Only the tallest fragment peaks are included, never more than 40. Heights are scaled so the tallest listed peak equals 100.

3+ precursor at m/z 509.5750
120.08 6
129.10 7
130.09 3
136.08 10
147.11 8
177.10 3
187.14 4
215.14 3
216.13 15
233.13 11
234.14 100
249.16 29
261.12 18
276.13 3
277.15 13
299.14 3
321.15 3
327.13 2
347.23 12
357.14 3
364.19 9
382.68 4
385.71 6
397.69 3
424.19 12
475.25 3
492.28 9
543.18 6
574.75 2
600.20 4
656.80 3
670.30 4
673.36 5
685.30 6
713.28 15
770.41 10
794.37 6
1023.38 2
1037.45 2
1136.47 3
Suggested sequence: LTFQAGDPYYISK, carrying an aluminium ion in place of three protons (+23.958 Da) at an undetermined site, probability 0.90
From protein: DNA (cytosine-5)-methyltransferase 3A (DNMT3A, Q9Y6K1)
Protein positions: 188-200
Species: Homo sapiens
Fragment matches: {"147.11": "y1", "234.14": "y2", "347.23": "y3", "673.36": "y5", "770.41": "y6", "385.71": "y6(2+)", "1037.45": "y9", "656.80": "y11(2+)", "215.14": "b2", "129.10": "y1-H2O", "130.09": "y1-NH3", "216.13": "y2-H2O", "492.28": "y4-H2O", "574.75": "y10-NH3(2+)", "187.14": "a2", "233.13": "PY-CO internal", "249.16": "YI-CO internal", "261.12": "PY internal", "276.13": "FQ internal", "277.15": "YI internal", "299.14": "YY-CO internal", "327.13": "YY internal", "364.19": "YIS internal", "424.19": "PYY internal", "120.08": "F immonium", "136.08": "Y immonium"}

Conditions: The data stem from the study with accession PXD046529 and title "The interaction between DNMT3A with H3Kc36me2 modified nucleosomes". Sample species: Homo sapiens. Cross-linking mass spectrometry of recombinant DNMT3A1 (residues 1-427) bound to H3Kc36me2-modified nucleosomes, to map the interfaces between the methyltransferase and the nucleosome. All runs come from one cross-linked complex and are repeat injections or replicates, with no condition groups. Sample details: material: recombinant DNMT3A1 (1-427) in complex with H3Kc36me2 nucleosomes; treatment: EDC/sulfo-NHS cross-linking; extract: gel bands above DNMT3A1 1-427, tryptic digest. The protease here was trypsin. Instrument = Orbitrap Fusion Lumos.